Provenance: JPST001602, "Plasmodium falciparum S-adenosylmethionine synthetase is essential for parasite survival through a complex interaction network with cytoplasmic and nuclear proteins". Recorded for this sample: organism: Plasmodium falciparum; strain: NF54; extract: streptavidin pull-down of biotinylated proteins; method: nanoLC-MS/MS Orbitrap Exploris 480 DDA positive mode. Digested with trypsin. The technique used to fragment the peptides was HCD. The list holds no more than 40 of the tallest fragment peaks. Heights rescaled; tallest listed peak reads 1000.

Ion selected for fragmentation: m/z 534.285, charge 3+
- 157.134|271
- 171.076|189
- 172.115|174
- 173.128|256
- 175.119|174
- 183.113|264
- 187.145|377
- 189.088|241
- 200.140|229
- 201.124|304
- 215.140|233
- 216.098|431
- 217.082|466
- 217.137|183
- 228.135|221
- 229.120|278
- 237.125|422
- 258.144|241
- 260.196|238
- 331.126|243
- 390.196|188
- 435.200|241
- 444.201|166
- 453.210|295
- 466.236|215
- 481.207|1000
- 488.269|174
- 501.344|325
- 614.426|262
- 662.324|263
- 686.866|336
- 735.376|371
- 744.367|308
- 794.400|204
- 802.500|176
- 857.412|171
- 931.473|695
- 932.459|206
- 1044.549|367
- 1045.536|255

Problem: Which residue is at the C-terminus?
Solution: Lysine, written K.

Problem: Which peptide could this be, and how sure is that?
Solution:
1) IDTNIIHQYLNEK	0.99

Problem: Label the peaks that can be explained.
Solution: 201.124 = a2, 229.120 = b2, 258.144 = y2-H2O, 331.126 = int DTN, 390.196 = y3, 444.201 = b4, 466.236 = y7^2+, 686.866 = y11^2+, 735.376 = y12-H2O^2+, 744.367 = y12^2+, 794.400 = y6, 931.473 = y7, 1044.549 = y8